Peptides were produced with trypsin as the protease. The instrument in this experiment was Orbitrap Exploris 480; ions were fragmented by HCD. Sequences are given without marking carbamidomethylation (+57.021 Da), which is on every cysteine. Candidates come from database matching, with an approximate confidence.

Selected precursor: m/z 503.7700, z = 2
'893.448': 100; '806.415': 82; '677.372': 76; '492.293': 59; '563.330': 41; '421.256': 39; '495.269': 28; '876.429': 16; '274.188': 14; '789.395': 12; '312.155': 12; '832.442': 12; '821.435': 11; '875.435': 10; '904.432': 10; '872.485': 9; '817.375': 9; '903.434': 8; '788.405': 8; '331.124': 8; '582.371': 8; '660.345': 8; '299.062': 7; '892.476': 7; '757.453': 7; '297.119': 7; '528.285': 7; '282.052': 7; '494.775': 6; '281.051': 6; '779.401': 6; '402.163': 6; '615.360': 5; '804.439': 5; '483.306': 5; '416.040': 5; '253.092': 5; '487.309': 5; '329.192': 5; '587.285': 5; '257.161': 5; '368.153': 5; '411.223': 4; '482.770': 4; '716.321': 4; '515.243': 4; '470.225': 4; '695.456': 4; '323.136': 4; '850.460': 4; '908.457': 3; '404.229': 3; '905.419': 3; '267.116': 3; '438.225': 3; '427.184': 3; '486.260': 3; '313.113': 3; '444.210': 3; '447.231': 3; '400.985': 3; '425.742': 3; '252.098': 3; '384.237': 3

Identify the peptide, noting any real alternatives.
LSENAAFVR (confidence 0.99)

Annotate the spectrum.
ion	m/z
y2+ +VR	274.19
y3+ +F	421.26
y4+ +A	492.29
y5+ +A	563.33
y6+ +N	677.37
y7+ +E	806.42
y8+ +S	893.45
y8++	447.23
b4+	444.21
b5+ +A	515.24
y2-NH3+	257.16
y3-NH3+	404.23
y6-NH3+	660.35
y7-H2O+	788.41
y7-NH3+	789.40
y8-H2O+	875.44
y8-NH3+	876.43
y8-H2O++	438.23
b3-H2O+	312.16
b4-NH3+	427.18
b7-NH3+	716.32
int(SEN-H2O)	313.11
int(SEN)	331.12
int(SENA)	402.16

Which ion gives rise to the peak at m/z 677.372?
Peak m/z 677.372 -> y6+: the last 6 residues (NAAFVR), charge 1+.